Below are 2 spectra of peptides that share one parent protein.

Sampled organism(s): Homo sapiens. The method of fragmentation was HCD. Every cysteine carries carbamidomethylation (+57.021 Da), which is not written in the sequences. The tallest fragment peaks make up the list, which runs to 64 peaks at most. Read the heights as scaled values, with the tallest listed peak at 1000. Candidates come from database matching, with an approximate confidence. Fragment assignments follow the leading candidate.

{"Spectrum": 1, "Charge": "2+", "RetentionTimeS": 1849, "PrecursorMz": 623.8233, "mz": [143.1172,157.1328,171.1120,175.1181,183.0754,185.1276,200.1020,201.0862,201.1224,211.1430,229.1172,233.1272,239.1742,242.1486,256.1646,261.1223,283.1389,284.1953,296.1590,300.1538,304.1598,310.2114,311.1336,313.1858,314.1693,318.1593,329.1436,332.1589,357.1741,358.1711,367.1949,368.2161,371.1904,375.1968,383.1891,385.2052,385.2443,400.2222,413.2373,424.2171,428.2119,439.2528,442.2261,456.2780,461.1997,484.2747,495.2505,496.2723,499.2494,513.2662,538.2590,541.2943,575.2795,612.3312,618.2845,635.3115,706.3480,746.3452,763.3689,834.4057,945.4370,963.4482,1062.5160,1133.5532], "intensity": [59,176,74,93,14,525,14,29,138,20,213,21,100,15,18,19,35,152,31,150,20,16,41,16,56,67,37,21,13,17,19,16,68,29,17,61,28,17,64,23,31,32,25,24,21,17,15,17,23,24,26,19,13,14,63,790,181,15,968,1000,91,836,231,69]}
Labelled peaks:
mz,ion
175.1181,y1
304.1598,y2
375.1968,y3
538.2590,y4
635.3115,y5
706.3480,y6
763.3689,y7
834.4057,y8
963.4482,y9
1062.5160,y10
1133.5532,y11
185.1276,b2
284.1953,b3
413.2373,b4
484.2747,b5
541.2943,b6
612.3312,b7
358.1711,y3-NH3
618.2845,y5-NH3
746.3452,y7-NH3
945.4370,y9-H2O
157.1328,a2
385.2443,a4
456.2780,a5
143.1172,int(AV-CO)
171.1120,int(AV)
183.0754,int(EA-H2O)
200.1020,int(AGA)
201.0862,int(EA)
201.1224,int(VE-CO)
229.1172,int(VE)
233.1272,int(PY-CO)
261.1223,int(PY)
300.1538,int(AVE)
329.1436,int(EAGA)
332.1589,int(APY)
357.1741,int(VEAG)
371.1904,int(AVEA)
461.1997,int(PYAE)
Peptide candidates:
1. LAVEAGAPYAER (prob. 0.99)

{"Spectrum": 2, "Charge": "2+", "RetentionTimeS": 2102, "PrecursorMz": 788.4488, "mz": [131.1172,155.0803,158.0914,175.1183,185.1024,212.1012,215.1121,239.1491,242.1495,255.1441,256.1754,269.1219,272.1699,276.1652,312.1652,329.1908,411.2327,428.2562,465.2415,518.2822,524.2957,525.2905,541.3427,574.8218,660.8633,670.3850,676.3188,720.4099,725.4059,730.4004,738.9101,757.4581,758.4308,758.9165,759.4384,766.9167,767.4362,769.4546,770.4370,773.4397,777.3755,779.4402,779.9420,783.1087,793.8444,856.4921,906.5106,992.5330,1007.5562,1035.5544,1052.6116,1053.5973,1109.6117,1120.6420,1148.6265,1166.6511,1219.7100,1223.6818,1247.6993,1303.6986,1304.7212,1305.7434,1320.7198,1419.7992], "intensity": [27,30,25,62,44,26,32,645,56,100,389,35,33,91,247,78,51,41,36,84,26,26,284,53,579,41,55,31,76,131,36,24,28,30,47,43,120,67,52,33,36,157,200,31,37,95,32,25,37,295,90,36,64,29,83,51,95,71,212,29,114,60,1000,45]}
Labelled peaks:
mz,ion
175.1183,y1
272.1699,y2
329.1908,y3
428.2562,y4
541.3427,y5
670.3850,y6
769.4546,y7
856.4921,y8
1052.6116,y10
1109.6117,y11
1166.6511,y12
1223.6818,y13
1320.7198,y14
660.8633,y14 2+
738.9101,y15 2+
256.1754,b2
524.2957,b6
720.4099,b8
906.5106,b10
1035.5544,b11
518.2822,b11 2+
1148.6265,b12
574.8218,b12 2+
1247.6993,b13
1304.7212,b14
158.0914,y1-NH3
255.1441,y2-NH3
312.1652,y3-NH3
411.2327,y4-NH3
1303.6986,y14-NH3
730.4004,y15-NH3 2+
239.1491,b2-NH3
1007.5562,a11
1120.6420,a12
1219.7100,a13
779.4402,p-H2O 2+
779.9420,p-NH3 2+
155.0803,int(PG)
212.1012,int(PGG)
269.1219,int(PGGG)
465.2415,int(PGGGPV)
Peptide candidates:
1. VRPGGGPVSVELVGPR (prob. 0.99)

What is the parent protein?
Immunoglobulin superfamily member 8 (IGSF8, Q969P0).

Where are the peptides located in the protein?
LAVEAGAPYAER (226-237), VRPGGGPVSVELVGPR (510-525).

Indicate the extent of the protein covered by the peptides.
The coverage comes to 28 of 613 residues, or 5%.